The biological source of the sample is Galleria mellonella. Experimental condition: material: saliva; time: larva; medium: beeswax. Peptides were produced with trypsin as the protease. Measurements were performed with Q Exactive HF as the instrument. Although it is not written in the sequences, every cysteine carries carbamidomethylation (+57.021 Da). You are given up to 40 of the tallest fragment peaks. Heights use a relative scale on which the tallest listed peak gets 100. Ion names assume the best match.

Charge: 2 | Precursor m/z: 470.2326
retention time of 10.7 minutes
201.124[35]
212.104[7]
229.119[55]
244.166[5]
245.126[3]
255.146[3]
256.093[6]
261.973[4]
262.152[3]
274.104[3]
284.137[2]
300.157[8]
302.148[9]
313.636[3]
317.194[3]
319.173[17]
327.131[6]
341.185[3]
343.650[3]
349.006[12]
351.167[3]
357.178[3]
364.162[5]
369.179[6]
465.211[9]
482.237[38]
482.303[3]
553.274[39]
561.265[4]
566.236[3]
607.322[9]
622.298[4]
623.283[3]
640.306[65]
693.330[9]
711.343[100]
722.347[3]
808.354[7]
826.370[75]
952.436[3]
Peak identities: y2 +SR 262.152; y3 +G 319.173; y4 +Y 482.237; y5 +A 553.274; y6 +S 640.306; y7 +A 711.343; y8 +D 826.370; b2 +LD 229.119; b3 +A 300.157; y2-NH3 245.126; y3-NH3 302.148; y4-NH3 465.211; y6-H2O 622.298; y6-NH3 623.283; y7-H2O 693.330; y8-H2O 808.354; b4-H2O 369.179; a2 201.124; internal-DAS-H2O 256.093; internal-DAS 274.104
Interpretation: LDASAYGSR
How sure: 99%
Could also be: none
Calculated monoisotopic mass: 938.4458 Da
Precursor mass error: +5.2 ppm
Backbone bonds with an ion: 7 of 8
Source protein: Gloverin-like (LOC113517245, A0A6J1WQI3)
Measured neutral mass: 938.451 Da
Another precursor seems to contribute: LAGDVTEDPEHPK/3 at m/z 469.90, with y2 244.166; b4 357.178; y5 607.322; y6 722.347; y8 952.436